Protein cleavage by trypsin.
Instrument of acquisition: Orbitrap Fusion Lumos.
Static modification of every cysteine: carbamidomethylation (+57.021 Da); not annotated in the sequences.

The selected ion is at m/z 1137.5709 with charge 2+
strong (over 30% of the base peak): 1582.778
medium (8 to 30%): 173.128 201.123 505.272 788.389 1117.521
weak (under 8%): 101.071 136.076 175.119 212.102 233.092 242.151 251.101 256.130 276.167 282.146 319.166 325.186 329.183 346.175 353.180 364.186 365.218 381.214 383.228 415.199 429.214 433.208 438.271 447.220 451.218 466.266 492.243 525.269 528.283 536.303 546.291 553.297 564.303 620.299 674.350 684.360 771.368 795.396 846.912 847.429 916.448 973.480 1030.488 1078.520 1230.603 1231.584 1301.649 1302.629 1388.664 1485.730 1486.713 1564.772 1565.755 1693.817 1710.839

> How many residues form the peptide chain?
Residue count: 22.

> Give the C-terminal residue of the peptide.
The residue is arginine (R).

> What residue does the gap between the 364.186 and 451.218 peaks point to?
Gap: 87.032 | Match: serine (S) | Residue mass: 87.032

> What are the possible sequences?
TVYSLQPPSALSGGQPADTQTR - confident

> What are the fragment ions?
101.071 = immonium Q, 136.076 = immonium Y, 173.128 = a2, 175.119 = y1, 201.123 = b2, 233.092 = internal YS-H2O, 242.151 = internal LQ, 251.101 = internal YS, 256.130 = internal PSA, 276.167 = y2, 282.146 = internal PPS, 329.183 = internal SLQ, 346.175 = b3-H2O, 353.180 = internal PPSA, 364.186 = b3, 433.208 = b4-H2O, 451.218 = b4, 466.266 = internal PPSAL, 492.243 = internal YSLQ, 505.272 = y4, 536.303 = a5, 546.291 = b5-H2O, 553.297 = internal PPSALS, 564.303 = b5, 620.299 = y5, 674.350 = b6-H2O, 771.368 = y7-NH3, 788.389 = y7, 846.912 = y17-H2O²⁺, 916.448 = y8, 1030.488 = y10, 1117.521 = y11, 1230.603 = y12, 1388.664 = y14, 1485.730 = y15, 1564.772 = y16-H2O, 1565.755 = y16-NH3, 1582.778 = y16, 1693.817 = y17-NH3, 1710.839 = y17

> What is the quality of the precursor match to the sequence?
The mass error is -0.7 ppm, as the calculated m/z is 1137.5717.

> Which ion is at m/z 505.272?
Peak at m/z 505.272, assigned y4: the last 4 residues (TQTR), charge 1+.